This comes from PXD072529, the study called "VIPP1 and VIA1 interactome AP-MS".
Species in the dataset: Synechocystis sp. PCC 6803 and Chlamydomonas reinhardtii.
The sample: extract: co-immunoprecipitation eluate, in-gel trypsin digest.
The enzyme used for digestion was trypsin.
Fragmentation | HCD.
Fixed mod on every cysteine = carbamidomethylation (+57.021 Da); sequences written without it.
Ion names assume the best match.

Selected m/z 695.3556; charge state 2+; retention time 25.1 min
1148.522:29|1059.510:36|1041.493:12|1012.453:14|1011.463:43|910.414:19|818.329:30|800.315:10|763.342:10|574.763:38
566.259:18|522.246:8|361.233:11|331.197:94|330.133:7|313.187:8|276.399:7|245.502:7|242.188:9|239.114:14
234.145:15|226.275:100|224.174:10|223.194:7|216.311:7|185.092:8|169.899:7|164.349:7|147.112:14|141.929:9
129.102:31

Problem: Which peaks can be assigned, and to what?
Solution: y1+ +K = 147.112; y2+ +S = 234.145; y3+ +P = 331.197; y7+ = 763.342; y8+ +F = 910.414; y9+ +T = 1011.463; y10+ +H = 1148.522; y10++ = 574.763; b2+ +KI = 242.188; b9+ = 1059.510; y1-H2O+ = 129.102; y3-H2O+ = 313.187; b2-H2O+ = 224.174; b3-H2O+ = 361.233; b9-H2O+ = 1041.493; internal PS = 185.092; internal HT = 239.114

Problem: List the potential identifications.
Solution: KIHTFTESDPSK
Assignment confidence: almost certain

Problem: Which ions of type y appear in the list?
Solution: y1, y2, y3, y7, y8, y9 and y10.

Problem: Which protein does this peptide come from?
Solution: Glyceraldehyde-3-phosphate dehydrogenase, cytosolic (GAPC, P49644, Chlamydomonas reinhardtii), residues 74 to 85 (not unique: other genes encoding it, 1).

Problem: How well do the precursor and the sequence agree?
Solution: From the calculated m/z, 695.3541, an error of +2.2 ppm follows.

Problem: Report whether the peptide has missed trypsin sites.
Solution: missed=1; after K1.